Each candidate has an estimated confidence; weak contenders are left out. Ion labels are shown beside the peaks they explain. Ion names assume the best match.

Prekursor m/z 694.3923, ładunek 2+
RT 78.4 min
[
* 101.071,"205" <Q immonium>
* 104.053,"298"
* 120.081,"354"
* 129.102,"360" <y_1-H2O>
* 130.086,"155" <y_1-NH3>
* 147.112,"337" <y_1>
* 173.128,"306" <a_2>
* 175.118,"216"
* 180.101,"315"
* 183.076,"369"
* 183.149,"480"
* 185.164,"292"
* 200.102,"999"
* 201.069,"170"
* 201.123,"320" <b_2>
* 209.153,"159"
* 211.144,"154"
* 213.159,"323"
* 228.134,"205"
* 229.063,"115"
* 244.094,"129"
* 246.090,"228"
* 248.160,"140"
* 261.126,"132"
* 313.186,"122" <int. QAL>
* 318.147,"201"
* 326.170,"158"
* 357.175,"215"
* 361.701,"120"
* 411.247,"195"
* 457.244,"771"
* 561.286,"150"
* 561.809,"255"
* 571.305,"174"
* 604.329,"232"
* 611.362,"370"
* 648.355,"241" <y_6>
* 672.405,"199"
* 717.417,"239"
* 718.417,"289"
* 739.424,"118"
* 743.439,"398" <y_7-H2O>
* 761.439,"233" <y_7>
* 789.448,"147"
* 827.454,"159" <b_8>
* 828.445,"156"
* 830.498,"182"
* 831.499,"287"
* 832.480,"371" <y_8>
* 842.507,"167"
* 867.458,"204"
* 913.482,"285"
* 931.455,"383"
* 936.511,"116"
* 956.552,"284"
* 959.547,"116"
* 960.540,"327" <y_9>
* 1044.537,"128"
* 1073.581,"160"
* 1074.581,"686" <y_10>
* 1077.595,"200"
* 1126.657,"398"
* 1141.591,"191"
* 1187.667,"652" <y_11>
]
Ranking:
* SLLNQALSSDLVK (confidence 0.99)
Formula: C60H106N16O21
Calculated mass: 1386.7718 Da
Error: -1.3 ppm
Intensity explained: 29%
Bond coverage: 8 of 12
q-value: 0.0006
Source protein: Inner membrane protein (VC_0873, Q9KTM9)
Residues: 5-17
Precursor neutral mass: 1386.770 Da
Residues whose order the peaks leave open: S1-L2, S9-V12

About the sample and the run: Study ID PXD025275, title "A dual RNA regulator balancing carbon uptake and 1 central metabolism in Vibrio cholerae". Sample species: Vibrio cholerae O1 biovar El Tor str. N16961. Recorded for this sample: material: cell lysate immunoprecipitate; genotype: wild type with SPA-tagged vcdP over-expression plasmid; treatment: anti-FLAG pull-down; medium: LB; time: mid-log phase. enzyme=trypsin. Tandem mass spectra were obtained on Q Exactive Plus by means of HCD fragmentation.